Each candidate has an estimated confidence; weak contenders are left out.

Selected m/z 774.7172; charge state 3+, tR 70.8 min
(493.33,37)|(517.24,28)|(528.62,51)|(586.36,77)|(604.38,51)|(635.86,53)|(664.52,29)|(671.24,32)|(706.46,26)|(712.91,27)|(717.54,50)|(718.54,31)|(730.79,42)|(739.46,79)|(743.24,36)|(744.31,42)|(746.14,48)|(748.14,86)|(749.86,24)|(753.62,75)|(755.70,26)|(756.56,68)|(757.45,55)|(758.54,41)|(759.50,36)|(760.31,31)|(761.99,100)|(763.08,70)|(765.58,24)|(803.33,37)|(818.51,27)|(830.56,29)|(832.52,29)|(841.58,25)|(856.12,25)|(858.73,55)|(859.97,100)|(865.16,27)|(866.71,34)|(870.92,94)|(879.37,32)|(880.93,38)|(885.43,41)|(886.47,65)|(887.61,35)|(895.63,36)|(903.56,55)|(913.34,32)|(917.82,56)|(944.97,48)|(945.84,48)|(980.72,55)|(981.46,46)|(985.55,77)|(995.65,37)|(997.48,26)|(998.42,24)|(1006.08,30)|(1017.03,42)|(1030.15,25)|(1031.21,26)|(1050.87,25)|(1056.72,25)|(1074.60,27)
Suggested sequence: RGTGGVDTAAVAD(cam)VYDISNIDR - moderate
Labelled peaks:
b11(2+) 493.33
y4 517.24
y5 604.38
b14(2+) 664.52
y6 717.54
b15(2+) 746.14
y7 832.52
b17(2+) 859.97
b10 886.47
b10 13C 887.61
b18(2+) 903.56
b11 985.55
b20(2+) 1017.03
b12 1056.72
b21(2+) or y21-18(2+) 1074.60

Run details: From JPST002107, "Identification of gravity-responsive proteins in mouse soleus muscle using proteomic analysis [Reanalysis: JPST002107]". The biological material was derived from Mus musculus. Protein digestion was performed with trypsin. Spectra were recorded on LTQ Orbitrap Elite using CID fragmentation. MS2 resolution: low (0.5 m/z tolerance).